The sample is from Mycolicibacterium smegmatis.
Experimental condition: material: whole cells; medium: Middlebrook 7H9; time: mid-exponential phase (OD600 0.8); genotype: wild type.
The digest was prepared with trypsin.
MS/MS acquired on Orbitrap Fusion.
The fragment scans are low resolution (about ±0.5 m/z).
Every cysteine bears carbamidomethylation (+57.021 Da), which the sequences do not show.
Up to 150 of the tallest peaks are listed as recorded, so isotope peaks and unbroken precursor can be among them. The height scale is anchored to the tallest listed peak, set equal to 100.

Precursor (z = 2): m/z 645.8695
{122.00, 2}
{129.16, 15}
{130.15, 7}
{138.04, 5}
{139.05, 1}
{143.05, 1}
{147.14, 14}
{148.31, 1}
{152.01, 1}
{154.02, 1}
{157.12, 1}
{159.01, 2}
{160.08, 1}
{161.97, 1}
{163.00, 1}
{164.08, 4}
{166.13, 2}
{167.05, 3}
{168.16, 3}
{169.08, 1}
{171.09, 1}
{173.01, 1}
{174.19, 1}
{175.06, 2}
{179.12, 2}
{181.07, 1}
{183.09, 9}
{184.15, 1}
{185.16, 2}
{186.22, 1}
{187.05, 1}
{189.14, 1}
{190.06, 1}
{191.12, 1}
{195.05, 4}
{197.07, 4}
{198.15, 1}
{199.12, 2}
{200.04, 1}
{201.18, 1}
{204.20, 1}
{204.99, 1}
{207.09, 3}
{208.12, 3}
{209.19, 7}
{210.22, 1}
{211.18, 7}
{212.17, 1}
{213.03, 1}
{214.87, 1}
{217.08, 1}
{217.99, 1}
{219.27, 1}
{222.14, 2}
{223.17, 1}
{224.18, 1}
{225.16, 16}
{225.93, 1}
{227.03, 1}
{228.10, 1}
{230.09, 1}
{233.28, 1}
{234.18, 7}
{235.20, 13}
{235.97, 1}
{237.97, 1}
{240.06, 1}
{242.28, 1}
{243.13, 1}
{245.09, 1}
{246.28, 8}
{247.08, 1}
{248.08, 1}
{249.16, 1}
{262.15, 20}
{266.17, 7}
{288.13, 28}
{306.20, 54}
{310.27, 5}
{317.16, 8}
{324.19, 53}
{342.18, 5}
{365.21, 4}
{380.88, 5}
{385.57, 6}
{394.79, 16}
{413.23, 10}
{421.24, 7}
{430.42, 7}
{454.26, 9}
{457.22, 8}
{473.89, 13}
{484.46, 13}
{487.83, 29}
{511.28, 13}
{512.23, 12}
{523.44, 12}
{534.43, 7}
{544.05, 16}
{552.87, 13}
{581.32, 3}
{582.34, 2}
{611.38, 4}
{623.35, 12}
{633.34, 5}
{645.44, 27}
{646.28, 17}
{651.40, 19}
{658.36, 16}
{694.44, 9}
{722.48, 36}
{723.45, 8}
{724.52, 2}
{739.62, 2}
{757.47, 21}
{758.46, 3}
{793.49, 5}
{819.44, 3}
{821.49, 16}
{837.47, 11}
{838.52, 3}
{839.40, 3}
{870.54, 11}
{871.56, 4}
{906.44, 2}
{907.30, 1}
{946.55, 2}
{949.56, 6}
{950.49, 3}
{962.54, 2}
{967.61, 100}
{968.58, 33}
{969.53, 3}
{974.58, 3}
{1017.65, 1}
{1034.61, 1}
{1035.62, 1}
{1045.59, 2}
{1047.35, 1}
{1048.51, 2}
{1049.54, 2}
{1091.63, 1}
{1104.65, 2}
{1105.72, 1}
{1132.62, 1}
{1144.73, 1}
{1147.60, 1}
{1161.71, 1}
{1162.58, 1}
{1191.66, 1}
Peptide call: VSHPIVFGHAVK, confident
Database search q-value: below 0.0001; Source protein: Isocitrate dehydrogenase [NADP] (MSMEG_1654, A0QSZ3)
Assigned peaks: y1-H2O+ 129.16, y1+ 147.14, y2+ 246.28, b3-H2O+ 306.20, y3+ 317.16, b3+ 324.19, b4+ 421.24, y4+ 454.26, y9++ 484.46, b9++ 487.83, y5+ 511.28, b10++ 523.44, b5+ 534.43, y10++ 552.87, b6+ 633.34, y6+ 658.36, y7+ 757.47, y7+ iso1 758.46, b8-H2O+ 819.44, b8+ 837.47, b8+ iso1 838.52, y8+ 870.54, y8+ iso1 871.56, y9-H2O+ 949.56, y9+ 967.61, y9+ iso1 968.58, b9+ 974.58, b10+ 1045.59